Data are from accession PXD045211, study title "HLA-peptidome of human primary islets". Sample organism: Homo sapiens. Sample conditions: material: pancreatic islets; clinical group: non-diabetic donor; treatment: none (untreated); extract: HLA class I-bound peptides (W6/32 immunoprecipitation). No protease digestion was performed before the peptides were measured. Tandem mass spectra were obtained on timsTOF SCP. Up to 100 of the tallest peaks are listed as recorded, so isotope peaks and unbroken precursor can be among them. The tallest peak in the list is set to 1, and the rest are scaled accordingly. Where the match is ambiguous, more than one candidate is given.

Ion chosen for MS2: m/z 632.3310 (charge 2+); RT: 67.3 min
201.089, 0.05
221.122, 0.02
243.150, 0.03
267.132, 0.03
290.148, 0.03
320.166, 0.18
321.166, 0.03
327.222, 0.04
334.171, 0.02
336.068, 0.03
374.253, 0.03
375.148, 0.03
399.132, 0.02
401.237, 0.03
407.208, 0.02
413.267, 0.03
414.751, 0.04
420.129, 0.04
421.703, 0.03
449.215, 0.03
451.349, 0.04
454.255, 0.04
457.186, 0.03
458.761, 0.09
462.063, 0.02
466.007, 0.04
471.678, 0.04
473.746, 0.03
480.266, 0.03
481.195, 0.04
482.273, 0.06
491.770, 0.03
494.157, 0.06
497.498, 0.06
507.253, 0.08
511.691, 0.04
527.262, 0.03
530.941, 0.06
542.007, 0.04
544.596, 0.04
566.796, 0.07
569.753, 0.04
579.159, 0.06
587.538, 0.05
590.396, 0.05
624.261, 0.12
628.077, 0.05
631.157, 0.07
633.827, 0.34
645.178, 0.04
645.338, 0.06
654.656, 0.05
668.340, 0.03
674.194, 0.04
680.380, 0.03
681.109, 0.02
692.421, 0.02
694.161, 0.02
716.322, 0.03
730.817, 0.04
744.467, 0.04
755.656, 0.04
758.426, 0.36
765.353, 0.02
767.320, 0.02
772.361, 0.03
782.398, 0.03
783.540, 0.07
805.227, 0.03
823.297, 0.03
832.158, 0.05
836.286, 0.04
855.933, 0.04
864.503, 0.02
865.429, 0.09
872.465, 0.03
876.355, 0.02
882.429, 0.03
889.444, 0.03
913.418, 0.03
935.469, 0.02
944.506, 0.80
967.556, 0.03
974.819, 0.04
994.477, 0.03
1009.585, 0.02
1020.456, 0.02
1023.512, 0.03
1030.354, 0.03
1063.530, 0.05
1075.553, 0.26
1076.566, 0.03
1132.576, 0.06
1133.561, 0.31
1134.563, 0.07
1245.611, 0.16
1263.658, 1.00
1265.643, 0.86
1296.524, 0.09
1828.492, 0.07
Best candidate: RIPDYLWMGL
Estimated probability: 99%
Molecular formula: C60H90N14O14S; Theoretical neutral mass: 1262.6482 Da; Mass error: -0.6 ppm; Cleavages seen: 7 of 9; Source protein: Lanosterol synthase (LSS, P48449); Position in protein: 364-373; Species: Homo sapiens; Stretches of unproven order: R1-I2, P3-D4
Matched peaks: y3 = 320.166 | y6 = 782.398 | y8 = 994.477 | b4 = 482.273 | b5 = 645.338 | b6 = 758.426 | b7 = 944.506 | b8 = 1075.553 | b9 = 1132.576 | b9^2 = 566.796 | precursor = 1263.658 | WMG internal = 375.148 | y3 13C = 321.166 | b8 13C = 1076.566